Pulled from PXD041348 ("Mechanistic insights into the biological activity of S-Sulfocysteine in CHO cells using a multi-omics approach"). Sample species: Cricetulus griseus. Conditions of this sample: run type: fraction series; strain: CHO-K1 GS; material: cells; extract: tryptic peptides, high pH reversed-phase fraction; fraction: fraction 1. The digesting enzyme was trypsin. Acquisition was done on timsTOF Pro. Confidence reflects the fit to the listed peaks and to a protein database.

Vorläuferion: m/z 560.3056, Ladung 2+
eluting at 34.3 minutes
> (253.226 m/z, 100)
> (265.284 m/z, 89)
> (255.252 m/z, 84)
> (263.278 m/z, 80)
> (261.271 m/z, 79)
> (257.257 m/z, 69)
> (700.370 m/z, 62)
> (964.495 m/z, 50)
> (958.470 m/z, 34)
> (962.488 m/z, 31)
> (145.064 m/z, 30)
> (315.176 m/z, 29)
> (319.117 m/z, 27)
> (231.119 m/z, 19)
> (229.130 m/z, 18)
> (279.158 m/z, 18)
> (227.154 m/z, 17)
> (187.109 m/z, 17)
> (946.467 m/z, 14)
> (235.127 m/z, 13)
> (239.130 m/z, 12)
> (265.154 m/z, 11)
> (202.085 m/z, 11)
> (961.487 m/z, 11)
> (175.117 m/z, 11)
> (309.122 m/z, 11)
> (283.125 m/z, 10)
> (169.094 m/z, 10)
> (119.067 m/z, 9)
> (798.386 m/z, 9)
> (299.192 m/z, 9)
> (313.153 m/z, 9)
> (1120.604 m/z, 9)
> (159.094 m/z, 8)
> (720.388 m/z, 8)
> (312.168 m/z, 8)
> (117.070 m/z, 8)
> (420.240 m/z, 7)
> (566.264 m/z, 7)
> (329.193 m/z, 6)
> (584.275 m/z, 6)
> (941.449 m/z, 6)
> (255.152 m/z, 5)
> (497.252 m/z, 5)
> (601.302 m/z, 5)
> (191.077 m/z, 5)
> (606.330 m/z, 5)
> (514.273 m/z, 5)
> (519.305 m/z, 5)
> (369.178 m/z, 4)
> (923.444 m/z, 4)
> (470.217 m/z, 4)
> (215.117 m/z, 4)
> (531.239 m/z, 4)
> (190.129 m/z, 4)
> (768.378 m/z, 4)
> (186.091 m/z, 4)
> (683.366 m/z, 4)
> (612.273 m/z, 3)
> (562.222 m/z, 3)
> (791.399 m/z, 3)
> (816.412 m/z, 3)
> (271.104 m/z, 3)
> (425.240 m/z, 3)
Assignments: 175.117: y1, 329.193: y3, 229.130: y5^2+, 514.273: y6, 601.302: y7, 700.370: y8, 420.240: b1, 519.305: b2, 606.330: b3, 720.388: b5, 312.168: y3-NH3, 497.252: y6-NH3, 584.275: y7-NH3
Hits:
1. [TMTpro]-DVSGGAGPR: 0.90
PTMs: a TMTpro tag on the N-terminus
Formula: C40[13C]7H79N13[15N]2O16
Monoisotopic mass: 1118.6005 Da
Precursor error: -3.4 ppm
Backbone bonds with an ion: 7 of 8
Observed mass: 1118.597 Da
Residues whose order the peaks leave open: G7-P8